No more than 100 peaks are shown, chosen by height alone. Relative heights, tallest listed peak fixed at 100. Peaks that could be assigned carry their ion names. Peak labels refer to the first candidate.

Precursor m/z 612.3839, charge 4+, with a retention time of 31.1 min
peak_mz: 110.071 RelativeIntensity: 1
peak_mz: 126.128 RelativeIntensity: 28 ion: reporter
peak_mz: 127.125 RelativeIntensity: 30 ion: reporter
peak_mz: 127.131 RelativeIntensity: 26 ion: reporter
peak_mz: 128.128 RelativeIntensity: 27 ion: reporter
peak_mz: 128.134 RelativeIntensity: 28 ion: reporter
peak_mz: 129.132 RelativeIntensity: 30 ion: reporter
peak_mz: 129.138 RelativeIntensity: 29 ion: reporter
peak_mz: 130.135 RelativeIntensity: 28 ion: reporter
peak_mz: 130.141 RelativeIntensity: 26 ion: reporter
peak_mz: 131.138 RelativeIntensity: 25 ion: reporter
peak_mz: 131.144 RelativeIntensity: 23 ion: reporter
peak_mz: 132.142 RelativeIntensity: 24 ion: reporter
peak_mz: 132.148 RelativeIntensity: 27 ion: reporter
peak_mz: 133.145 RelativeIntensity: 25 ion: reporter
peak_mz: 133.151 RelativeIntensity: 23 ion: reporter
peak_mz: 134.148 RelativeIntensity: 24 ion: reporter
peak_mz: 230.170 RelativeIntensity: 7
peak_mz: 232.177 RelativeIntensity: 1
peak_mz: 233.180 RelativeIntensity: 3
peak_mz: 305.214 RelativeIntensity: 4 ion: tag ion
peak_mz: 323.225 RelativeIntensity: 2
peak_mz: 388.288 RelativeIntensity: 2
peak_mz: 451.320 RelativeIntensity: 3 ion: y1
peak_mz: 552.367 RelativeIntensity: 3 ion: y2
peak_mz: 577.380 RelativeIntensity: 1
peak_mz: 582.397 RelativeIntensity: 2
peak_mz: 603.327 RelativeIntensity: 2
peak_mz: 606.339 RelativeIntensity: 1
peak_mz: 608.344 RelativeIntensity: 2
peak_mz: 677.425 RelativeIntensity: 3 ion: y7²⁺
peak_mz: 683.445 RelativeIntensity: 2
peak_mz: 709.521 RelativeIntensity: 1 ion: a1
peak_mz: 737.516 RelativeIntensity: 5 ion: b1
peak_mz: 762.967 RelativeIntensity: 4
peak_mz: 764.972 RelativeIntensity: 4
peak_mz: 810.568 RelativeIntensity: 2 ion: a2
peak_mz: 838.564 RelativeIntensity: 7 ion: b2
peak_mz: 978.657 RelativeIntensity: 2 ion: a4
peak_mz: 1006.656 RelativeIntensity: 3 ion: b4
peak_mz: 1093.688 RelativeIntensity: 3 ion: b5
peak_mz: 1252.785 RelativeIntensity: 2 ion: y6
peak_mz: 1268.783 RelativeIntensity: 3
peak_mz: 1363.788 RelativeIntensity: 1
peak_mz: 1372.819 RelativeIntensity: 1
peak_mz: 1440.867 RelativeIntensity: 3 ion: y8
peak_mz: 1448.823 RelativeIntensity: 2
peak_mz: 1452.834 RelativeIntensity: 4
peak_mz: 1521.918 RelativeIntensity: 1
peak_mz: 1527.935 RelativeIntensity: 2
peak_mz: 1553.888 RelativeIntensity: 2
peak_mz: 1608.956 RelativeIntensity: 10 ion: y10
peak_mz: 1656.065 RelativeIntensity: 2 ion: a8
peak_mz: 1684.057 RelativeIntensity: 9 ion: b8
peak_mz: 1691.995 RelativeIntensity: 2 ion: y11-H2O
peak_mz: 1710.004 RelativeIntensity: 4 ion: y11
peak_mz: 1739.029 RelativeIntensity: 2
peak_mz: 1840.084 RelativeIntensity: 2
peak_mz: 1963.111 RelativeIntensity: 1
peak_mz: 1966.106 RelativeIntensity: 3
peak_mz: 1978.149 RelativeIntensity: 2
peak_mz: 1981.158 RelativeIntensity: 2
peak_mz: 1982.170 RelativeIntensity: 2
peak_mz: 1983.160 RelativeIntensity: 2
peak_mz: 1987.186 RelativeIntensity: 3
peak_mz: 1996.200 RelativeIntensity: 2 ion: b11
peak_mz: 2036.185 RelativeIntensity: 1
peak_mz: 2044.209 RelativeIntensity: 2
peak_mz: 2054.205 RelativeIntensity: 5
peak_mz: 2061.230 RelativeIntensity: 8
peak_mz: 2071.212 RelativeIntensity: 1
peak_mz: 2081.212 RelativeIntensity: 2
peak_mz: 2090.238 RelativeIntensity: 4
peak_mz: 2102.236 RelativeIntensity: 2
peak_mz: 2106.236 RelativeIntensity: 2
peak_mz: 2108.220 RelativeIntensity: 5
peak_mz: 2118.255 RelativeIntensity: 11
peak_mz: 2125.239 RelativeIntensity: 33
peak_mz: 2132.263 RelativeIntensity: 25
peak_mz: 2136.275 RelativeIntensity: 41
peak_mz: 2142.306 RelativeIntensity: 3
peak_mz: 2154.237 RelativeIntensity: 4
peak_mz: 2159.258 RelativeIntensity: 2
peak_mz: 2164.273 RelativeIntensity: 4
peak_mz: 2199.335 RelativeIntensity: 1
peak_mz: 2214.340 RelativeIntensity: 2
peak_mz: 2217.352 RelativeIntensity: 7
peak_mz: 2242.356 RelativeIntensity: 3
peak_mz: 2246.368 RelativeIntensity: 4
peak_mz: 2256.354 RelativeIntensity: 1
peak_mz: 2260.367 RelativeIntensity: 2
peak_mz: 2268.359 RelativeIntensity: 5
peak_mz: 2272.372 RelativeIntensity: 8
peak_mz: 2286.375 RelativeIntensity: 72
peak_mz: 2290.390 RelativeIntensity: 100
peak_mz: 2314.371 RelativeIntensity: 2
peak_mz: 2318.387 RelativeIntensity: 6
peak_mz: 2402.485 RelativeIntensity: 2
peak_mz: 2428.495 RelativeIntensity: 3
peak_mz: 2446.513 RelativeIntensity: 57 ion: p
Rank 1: (+304.21)-K(+304.21)TPASTGK(+304.21)PNTK(+304.21)
Match confidence: 90%
Other candidates: none
Modifications: a TMTpro tag on the N-terminus, a TMTpro tag on K1, a TMTpro tag on K8 and a TMTpro tag on K12
Chemical formula: C84[13C]28H192N20[15N]8O30
Calculated monoisotopic mass: 2445.5061 Da
Precursor mass error: +0.1 ppm
Intensity explained: 55%
Bonds covered: 8 of 11
Protein: DNA topoisomerase 2 (Top2b, A0A8I5Y7L4)
Residues: 1304-1315
Taxon: Rattus norvegicus
Precursor neutral mass: 2445.506 Da
Stretches of unproven order: P3-A4, G7-K8, P9-N10

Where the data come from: Material from Rattus norvegicus was analysed. The sample: material: hippocampus; time: young adult (8 weeks old at start); tmt mix: ethanol gavage and water gavage rats; fraction: 22. Protease: trypsin. Acquired on Q Exactive HF.